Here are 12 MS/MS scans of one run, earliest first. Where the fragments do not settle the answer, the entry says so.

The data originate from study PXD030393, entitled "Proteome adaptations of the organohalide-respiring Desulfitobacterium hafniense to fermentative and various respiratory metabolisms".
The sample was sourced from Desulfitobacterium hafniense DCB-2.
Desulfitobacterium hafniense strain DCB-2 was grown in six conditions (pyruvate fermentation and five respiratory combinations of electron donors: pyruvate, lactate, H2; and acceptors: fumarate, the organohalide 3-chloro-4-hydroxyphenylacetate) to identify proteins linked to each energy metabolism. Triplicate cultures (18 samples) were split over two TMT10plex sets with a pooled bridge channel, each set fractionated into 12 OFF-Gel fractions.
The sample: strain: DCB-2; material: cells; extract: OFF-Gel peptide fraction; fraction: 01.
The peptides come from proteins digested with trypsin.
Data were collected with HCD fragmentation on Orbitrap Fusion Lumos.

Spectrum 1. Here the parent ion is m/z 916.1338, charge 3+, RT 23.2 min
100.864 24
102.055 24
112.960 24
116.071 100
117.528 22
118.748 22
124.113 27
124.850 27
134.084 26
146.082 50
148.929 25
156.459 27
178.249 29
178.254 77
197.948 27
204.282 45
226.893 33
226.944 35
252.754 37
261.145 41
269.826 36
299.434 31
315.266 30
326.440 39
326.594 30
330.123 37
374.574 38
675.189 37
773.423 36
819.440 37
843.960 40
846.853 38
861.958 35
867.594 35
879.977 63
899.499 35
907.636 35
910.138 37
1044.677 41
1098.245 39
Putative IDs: unknown

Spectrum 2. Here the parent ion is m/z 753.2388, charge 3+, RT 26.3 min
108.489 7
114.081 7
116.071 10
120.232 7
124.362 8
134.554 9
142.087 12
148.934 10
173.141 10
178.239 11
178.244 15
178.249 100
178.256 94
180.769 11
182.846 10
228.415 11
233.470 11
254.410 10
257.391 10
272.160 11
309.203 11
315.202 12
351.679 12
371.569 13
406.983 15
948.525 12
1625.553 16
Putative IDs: no peptide assigned

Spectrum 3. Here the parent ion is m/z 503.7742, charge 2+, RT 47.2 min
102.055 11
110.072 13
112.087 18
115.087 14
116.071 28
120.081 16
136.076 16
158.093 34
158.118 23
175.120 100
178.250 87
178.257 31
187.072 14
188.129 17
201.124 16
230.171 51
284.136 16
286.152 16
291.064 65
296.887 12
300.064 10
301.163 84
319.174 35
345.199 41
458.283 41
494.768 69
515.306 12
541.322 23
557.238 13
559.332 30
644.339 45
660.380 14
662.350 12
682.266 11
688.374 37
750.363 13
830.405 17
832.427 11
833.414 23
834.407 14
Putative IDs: no peptide assigned

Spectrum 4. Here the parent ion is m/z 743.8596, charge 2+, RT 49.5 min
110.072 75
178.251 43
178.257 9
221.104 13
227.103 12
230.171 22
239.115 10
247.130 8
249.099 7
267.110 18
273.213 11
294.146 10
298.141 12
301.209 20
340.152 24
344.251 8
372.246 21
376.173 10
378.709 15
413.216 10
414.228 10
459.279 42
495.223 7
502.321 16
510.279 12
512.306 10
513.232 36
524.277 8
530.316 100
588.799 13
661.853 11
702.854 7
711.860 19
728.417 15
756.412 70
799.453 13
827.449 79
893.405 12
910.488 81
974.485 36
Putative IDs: no reliable match

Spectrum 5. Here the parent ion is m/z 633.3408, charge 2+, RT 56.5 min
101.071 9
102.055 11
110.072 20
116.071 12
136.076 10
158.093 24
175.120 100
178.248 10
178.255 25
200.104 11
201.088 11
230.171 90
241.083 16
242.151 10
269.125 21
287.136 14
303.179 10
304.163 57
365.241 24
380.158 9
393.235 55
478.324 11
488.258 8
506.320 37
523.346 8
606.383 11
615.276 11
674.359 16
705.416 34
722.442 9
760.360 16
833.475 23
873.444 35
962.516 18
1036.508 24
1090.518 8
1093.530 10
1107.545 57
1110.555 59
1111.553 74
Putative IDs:
1. [TMT6plex]-AQELYQER (prob. 25%)
2. [TMT6plex]-LYGSQGQQR (prob. 10%)
More than one peptide fits the precursor and some of the fragments.
What each peak is under the best match:
imm(Q) 101.071
imm(E) 102.055
imm(Y) 136.076
y(1)-NH3 158.093
y(1) 175.120
whole tag 230.171
y(2)-NH3 287.136
y(2) 304.163
b(6) 962.516

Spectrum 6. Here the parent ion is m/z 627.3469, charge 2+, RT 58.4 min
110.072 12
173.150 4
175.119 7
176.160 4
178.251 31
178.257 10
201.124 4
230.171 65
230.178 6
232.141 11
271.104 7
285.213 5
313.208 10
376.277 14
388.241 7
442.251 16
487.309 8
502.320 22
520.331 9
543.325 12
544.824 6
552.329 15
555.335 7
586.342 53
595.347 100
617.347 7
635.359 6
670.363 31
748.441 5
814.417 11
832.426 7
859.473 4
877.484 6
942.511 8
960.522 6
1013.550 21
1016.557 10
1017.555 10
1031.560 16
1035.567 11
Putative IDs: none found

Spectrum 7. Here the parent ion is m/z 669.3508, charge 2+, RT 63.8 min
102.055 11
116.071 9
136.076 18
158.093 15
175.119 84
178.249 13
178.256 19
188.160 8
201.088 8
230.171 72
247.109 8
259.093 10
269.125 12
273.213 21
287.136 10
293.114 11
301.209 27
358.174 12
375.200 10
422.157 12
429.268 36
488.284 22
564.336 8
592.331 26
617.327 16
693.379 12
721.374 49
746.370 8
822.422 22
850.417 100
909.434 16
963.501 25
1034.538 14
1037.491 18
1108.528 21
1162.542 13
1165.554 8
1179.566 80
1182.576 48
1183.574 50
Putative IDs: unknown

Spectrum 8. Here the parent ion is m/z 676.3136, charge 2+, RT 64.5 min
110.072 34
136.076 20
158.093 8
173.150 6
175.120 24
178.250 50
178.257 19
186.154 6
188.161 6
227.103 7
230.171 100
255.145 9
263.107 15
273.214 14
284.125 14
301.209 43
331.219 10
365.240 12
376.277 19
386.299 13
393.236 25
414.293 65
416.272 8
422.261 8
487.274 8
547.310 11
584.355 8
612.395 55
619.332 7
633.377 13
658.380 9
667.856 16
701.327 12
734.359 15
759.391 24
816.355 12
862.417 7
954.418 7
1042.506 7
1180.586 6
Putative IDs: none found
Part of the spectrum fits: [TMT6plex]-YPEDQPNHDFSYER (3+), giving y(1) 175.120, b(3) 619.332, y(5) 701.327, b(4) 734.359, y(6) 816.355, b(5) 862.417

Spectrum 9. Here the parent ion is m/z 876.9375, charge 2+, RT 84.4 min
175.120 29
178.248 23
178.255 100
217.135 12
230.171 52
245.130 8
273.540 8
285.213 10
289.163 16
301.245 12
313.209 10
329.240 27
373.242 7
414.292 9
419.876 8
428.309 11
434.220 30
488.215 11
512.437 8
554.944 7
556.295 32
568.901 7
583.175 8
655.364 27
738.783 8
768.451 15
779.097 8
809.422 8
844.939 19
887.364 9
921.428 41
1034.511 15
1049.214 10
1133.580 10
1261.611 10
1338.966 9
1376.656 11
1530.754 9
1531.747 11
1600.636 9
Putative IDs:
1. [TMT6plex]-M[Oxidation]NEVIPFQDC[Carbamidomethyl]VR (prob. 90%)
Mods: a TMT 6/10/11-plex tag on the N-terminus, oxidation on M1 and carbamidomethylation on C10
Chemical formula: C72[13C]4H122N19[15N]O23S2
Calculated mass: 1751.8538 Da
What each peak is:
y(1) 175.120
whole tag 230.171
y(3) 434.220
internal-PFQD 488.215
b(3)-CH4SO 556.295
b(4)-CH4SO 655.364
b(5)-CH4SO 768.451
precursor-CH4SO²⁺ 844.939
y(7) 921.428
y(8) 1034.511
y(9) 1133.580
y(11) 1376.656

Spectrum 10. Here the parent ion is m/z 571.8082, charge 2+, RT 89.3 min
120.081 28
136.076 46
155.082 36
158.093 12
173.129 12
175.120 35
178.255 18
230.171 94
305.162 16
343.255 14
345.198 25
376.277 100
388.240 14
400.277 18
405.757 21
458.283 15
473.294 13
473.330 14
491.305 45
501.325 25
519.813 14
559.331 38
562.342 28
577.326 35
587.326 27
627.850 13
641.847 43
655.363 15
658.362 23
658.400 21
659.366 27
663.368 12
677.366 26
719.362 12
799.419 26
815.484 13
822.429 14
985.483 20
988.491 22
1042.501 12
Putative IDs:
1. [TMT6plex]-DLEAYFR (prob. 60%)
What each peak is:
imm(F) 120.081
imm(Y) 136.076
y(1)-NH3 158.093
y(1) 175.120
whole tag 230.171
y(2)-NH3 305.162
b(1) 345.198
b(2) 458.283
a(3) 559.331
b(3) 587.326
b(4) 658.362

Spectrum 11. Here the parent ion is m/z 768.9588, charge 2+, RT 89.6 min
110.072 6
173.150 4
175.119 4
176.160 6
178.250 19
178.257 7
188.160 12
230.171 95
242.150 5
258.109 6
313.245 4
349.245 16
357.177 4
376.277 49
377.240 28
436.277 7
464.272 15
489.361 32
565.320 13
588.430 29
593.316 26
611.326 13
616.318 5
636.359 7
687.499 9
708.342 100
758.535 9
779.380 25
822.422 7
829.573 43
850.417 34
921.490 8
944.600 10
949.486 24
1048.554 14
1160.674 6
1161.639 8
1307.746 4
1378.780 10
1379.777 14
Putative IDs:
1. [TMT6plex]-FDTNLEVLK[TMT6plex] (prob. 70%)
What each peak is:
whole tag 230.171
a(1) 349.245
internal-NLE 357.177
y(1) 376.277
b(1) 377.240
a(2) 464.272
y(2) 489.361
a(3) 565.320
y(3) 588.430
b(3) 593.316
a(6) 921.490
y(6) 944.600
b(6) 949.486
b(7) 1048.554
y(8) 1160.674
b(8) 1161.639

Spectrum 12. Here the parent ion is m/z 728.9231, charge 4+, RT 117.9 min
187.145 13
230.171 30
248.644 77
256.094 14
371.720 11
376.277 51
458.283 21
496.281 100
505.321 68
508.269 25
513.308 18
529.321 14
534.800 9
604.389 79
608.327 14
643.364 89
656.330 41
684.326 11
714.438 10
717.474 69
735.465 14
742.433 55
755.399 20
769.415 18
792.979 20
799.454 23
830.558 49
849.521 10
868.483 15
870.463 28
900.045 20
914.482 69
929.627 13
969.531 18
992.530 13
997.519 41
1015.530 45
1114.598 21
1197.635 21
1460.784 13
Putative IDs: unassigned